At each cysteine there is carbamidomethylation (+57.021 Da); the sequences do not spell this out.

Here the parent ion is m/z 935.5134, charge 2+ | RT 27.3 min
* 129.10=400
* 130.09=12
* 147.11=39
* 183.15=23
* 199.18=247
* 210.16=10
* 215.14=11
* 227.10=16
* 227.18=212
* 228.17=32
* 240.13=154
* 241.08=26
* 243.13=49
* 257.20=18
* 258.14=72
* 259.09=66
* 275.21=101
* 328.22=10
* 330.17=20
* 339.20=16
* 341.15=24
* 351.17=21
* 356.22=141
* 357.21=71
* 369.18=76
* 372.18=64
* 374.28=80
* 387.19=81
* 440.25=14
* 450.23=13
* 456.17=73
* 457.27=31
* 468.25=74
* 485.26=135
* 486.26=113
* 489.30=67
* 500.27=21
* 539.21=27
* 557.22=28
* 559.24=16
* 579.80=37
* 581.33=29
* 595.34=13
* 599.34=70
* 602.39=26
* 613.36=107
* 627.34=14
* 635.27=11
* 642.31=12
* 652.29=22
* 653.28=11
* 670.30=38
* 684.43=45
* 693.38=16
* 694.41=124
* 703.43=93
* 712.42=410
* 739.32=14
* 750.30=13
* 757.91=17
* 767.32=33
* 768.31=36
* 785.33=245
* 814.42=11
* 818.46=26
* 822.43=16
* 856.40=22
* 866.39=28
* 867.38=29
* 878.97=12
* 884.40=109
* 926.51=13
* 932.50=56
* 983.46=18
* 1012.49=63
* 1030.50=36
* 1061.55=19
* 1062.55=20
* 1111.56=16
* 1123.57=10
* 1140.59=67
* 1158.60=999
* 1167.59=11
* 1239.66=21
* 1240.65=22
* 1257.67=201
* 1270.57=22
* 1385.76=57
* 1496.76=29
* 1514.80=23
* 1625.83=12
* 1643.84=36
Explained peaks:
- y1-H2O, 129.10
- y1-NH3, 130.09
- y1, 147.11
- a2, 199.18
- internal TL, 215.14
- internal PE, 227.10
- b2, 227.18
- internal KV, 228.17
- internal EK-H2O, 240.13
- internal EE-H2O, 241.08
- internal IE, 243.13
- y2-H2O, 257.20
- internal EK, 258.14
- internal EE, 259.09
- y2, 275.21
- a3, 328.22
- internal DTL, 330.17
- internal EKV-H2O, 339.20
- internal PEN, 341.15
- b3, 356.22
- internal EKV, 357.21
- internal EEK-H2O, 369.18
- internal IEE, 372.18
- y3, 374.28
- internal EEK, 387.19
- internal PEND, 456.17
- a4, 457.27
- b4, 485.26
- internal EEKV, 486.26
- y4, 489.30
- internal IEEK, 500.27
- internal PENDT, 557.22
- y10^2+, 579.80
- b5-H2O, 595.34
- y5, 602.39
- b5, 613.36
- internal PENDTL, 670.30
- a6, 684.43
- y12^2+, 693.38
- b6-H2O, 694.41
- y6, 703.43
- b6, 712.42
- y13^2+, 757.91
- y7, 818.46
- y14^2+, 822.43
- y15^2+, 878.97
- prec-H2O^2+, 926.51
- y8, 932.50
- y9, 1061.55
- y9 13C, 1062.55
- y10-H2O, 1140.59
- y10, 1158.60
- b10, 1167.59
- y11-H2O, 1239.66
- y11-NH3, 1240.65
- y11, 1257.67
- y12, 1385.76
- b13, 1496.76
- y13, 1514.80
- y14-H2O, 1625.83
- y14, 1643.84
Proposed sequence: IIEEKVPENDTLDVKK (firm)
Molecular formula: C82H140N20O29 | Monoisotopic mass: 1869.0095 Da | Precursor mass error: +1.5 ppm | Matched intensity: 83% | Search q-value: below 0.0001 | Precursor neutral mass: 1869.012 Da

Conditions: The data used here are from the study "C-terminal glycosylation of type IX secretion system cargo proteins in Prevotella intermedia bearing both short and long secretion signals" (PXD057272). Sample organism: Prevotella intermedia ATCC 25611 = DSM 20706. Sample conditions: strain: ATCC 25611; medium: brain-heart infusion and tryptic soy broth with hemin, vitamin K and cysteine; time: 24 h growth. Protease for the digest: trypsin. Spectrometer: Orbitrap Fusion Lumos.